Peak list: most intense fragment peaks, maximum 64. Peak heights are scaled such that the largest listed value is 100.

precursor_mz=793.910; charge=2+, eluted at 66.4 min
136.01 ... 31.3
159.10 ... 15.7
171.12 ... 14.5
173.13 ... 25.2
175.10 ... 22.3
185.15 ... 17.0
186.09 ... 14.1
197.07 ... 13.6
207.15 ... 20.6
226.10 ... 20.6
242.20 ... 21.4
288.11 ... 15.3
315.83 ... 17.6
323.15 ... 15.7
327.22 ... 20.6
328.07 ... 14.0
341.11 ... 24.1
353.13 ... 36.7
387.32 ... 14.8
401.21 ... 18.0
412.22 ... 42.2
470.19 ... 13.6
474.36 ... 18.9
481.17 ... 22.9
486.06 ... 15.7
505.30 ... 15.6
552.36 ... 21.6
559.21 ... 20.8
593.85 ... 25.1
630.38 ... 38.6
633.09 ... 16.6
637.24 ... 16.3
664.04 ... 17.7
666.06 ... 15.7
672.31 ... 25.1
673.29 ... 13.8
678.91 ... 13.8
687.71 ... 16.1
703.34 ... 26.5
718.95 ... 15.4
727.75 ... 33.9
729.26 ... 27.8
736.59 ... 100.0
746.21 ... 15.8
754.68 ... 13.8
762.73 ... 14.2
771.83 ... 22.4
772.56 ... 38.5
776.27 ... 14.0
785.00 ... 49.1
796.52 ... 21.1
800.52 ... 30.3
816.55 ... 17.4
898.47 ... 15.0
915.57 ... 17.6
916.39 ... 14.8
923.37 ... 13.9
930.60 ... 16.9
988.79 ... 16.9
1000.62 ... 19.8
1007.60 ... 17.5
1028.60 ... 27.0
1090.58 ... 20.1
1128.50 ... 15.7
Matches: {"DPQAFLDAVRPETK": 0.98}
PTMs: none; Formula: C70H111N19O23; Calculated monoisotopic mass: 1585.8100 Da; Share of listed intensity explained: 33%; Cleavages seen: 8 of 13; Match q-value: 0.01; Protein: O-succinylhomoserine sulfhydrylase (metZ, A0ABU5LU80); Protein positions: 145-158; Precursor neutral mass: 1585.805 Da
Fragment annotation:
136.01 ... 31.3 unknown
159.10 ... 15.7 unknown
171.12 ... 14.5 unknown
173.13 ... 25.2 unknown
175.10 ... 22.3 unknown
185.15 ... 17.0 a_2
186.09 ... 14.1 unknown
197.07 ... 13.6 unknown
207.15 ... 20.6 unknown
226.10 ... 20.6 unknown
242.20 ... 21.4 unknown
288.11 ... 15.3 unknown
315.83 ... 17.6 unknown
323.15 ... 15.7 b_3-H2O
327.22 ... 20.6 unknown
328.07 ... 14.0 unknown
341.11 ... 24.1 b_3
353.13 ... 36.7 unknown
387.32 ... 14.8 unknown
401.21 ... 18.0 unknown
412.22 ... 42.2 b_4
470.19 ... 13.6 unknown
474.36 ... 18.9 y_4
481.17 ... 22.9 unknown
486.06 ... 15.7 unknown
505.30 ... 15.6 unknown
552.36 ... 21.6 unknown
559.21 ... 20.8 b_5
593.85 ... 25.1 unknown
630.38 ... 38.6 y_5
633.09 ... 16.6 unknown
637.24 ... 16.3 unknown
664.04 ... 17.7 unknown
666.06 ... 15.7 unknown
672.31 ... 25.1 b_6
673.29 ... 13.8 b_6 M+1
678.91 ... 13.8 unknown
687.71 ... 16.1 unknown
703.34 ... 26.5 unknown
718.95 ... 15.4 unknown
727.75 ... 33.9 unknown
729.26 ... 27.8 unknown
736.59 ... 100.0 y_13²⁺
746.21 ... 15.8 unknown
754.68 ... 13.8 unknown
762.73 ... 14.2 unknown
771.83 ... 22.4 unknown
772.56 ... 38.5 unknown
776.27 ... 14.0 unknown
785.00 ... 49.1 parent-H2O²⁺
796.52 ... 21.1 unknown
800.52 ... 30.3 y_7
816.55 ... 17.4 unknown
898.47 ... 15.0 y_8-NH3
915.57 ... 17.6 y_8
916.39 ... 14.8 unknown
923.37 ... 13.9 unknown
930.60 ... 16.9 unknown
988.79 ... 16.9 unknown
1000.62 ... 19.8 unknown
1007.60 ... 17.5 unknown
1028.60 ... 27.0 y_9
1090.58 ... 20.1 unknown
1128.50 ... 15.7 unknown

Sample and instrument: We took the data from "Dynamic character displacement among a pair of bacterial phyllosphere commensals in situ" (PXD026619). Organisms in this study: Rhizobium sp. Leaf68 and Sphingomonas sp. Leaf257. Protein digestion was performed with trypsin. Recorded with HCD fragmentation (instrument: Orbitrap Fusion). Fragments were measured at unit resolution, so match them within 0.5 m/z.